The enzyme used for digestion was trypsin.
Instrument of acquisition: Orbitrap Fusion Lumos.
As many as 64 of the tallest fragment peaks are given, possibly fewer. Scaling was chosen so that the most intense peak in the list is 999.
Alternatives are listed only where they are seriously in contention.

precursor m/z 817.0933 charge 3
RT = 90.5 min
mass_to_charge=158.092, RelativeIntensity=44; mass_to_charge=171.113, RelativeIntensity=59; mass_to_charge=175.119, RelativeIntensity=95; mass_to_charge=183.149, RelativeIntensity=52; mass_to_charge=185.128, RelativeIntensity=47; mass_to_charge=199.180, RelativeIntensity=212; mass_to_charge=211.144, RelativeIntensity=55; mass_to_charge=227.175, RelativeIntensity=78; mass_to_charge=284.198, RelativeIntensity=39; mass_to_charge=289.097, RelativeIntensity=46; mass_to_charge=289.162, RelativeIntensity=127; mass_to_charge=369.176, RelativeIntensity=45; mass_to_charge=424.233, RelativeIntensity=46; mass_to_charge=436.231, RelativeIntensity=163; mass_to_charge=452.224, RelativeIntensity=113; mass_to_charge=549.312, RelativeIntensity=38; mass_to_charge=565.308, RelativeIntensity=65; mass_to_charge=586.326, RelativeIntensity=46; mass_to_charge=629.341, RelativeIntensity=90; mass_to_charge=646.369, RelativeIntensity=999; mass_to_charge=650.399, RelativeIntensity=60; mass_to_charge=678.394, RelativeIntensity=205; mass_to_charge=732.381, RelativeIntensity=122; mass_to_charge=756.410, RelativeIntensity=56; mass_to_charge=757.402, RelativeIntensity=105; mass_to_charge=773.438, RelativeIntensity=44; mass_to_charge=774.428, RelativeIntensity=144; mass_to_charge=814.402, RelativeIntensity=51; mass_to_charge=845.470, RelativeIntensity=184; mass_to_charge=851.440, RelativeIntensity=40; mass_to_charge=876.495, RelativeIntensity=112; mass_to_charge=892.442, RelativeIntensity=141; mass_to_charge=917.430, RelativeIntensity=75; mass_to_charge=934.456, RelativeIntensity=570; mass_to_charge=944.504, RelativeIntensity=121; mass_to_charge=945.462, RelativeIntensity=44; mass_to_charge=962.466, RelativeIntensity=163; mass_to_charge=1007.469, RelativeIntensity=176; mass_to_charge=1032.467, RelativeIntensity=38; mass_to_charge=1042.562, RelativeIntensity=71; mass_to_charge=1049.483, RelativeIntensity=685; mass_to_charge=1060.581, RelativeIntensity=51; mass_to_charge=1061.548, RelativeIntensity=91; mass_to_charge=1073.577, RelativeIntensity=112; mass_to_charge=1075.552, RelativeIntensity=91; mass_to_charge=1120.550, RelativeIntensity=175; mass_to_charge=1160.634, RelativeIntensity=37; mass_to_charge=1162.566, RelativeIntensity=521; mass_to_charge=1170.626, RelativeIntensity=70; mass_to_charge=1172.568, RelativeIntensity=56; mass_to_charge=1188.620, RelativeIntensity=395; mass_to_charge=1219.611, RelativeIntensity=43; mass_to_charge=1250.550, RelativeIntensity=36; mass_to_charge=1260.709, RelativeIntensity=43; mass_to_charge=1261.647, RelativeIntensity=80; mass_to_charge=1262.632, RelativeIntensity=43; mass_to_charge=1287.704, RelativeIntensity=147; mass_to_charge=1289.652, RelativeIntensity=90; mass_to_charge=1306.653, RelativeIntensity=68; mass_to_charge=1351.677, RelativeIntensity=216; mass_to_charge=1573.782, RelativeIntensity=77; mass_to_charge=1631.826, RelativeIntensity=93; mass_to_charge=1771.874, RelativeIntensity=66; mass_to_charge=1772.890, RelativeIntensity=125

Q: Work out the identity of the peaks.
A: 158.092 y(1)-NH3; 171.113 internal LG; 175.119 y(1); 183.149 internal PL-CO; 199.180 a(2); 211.144 internal PL; 227.175 b(2); 284.198 b(3); 289.097 internal C[Carbamidomethyl]Q; 289.162 y(3); 436.231 y(4); 549.312 y(5); 629.341 y(6)-NH3; 646.369 y(6); 650.399 a(7); 678.394 b(7); 757.402 y(7)-NH3; 774.428 y(7); 876.495 b(9); 917.430 y(8)-NH3; 934.456 y(8); 1032.467 y(9)-NH3; 1042.562 b(11)-H2O; 1049.483 y(9); 1060.581 b(11); 1162.566 y(10); 1170.626 b(12)-H2O; 1261.647 y(11); 1287.704 b(13); 1573.782 y(14); 1771.874 y(16); 1772.890 y(16) M+1

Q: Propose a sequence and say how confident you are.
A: LLGSGLHPTPSQVLDC[Carbamidomethyl]QPLFGGR - firm

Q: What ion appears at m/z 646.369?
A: The ion observed at m/z 646.369 is y(6). It represents the last 6 residues (PLFGGR), charge 1+.